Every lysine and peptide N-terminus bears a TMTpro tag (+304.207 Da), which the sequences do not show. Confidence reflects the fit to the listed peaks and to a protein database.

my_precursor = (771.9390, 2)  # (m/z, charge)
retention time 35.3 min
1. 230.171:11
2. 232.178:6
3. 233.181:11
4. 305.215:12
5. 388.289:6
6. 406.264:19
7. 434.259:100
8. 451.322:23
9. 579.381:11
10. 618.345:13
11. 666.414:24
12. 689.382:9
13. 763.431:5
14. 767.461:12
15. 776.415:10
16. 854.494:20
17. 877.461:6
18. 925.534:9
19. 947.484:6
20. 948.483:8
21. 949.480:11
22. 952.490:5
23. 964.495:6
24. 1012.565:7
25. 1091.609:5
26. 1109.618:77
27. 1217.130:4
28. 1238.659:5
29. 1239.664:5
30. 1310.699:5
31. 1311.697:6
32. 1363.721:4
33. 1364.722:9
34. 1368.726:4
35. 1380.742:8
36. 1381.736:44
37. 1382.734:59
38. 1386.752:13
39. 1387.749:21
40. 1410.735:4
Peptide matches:
  EPSASTSQK | 0.99
Mass error: +5.7 ppm; Intensity explained: 59%; Cleavages seen: 8 of 8; Protein: G protein-regulated inducer of neurite outgrowth 1 (Gprin1, Q3UNH4); Taxon: Mus musculus; Observed mass: 1541.863 Da; Residues whose order the peaks leave open: none
Marked peaks:
b1: 434.259
y8: 1109.618
y3: 666.414
y1: 451.322
y5: 854.494
a1: 406.264
b3: 618.345
y4: 767.461
tag ion: 305.215
y2: 579.381
b5: 776.415
y6: 925.534
b4: 689.382
y7: 1012.565
b7: 964.495
b6: 877.461
y8-H2O: 1091.609
parent-NH3 2+: 763.431

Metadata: The analysed material came from Mus musculus. Recorded for this sample: run type: fraction series; material: hippocampus; fraction: 34. Enzyme: trypsin. Setup: Orbitrap Exploris 480, HCD.